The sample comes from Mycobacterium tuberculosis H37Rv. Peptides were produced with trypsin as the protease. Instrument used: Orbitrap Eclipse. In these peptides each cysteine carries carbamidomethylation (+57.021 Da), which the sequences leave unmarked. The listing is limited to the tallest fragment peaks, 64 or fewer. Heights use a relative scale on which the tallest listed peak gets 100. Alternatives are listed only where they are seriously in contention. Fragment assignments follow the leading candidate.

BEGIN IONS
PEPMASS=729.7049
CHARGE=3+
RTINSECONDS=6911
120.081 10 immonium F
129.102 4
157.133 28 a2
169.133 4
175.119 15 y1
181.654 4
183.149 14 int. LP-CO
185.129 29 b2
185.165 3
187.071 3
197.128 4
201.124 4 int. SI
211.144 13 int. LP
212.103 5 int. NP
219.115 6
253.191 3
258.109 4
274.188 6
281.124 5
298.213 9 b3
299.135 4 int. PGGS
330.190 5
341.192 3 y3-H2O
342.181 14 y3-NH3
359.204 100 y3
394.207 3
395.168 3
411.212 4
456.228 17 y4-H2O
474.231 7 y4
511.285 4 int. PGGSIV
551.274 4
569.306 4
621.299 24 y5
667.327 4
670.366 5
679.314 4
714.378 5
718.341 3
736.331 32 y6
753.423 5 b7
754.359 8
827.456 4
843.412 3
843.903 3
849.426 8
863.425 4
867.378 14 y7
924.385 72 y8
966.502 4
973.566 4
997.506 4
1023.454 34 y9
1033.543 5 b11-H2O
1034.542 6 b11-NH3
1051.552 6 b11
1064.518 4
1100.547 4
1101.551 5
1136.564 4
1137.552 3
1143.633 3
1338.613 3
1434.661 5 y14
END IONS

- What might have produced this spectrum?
  ALLPIMNPGGSIVGMDFDPSR
Estimated probability: 99%

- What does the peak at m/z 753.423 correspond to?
  The peak at m/z 753.423 is b7: the first 7 residues (ALLPIMN), charge 1+.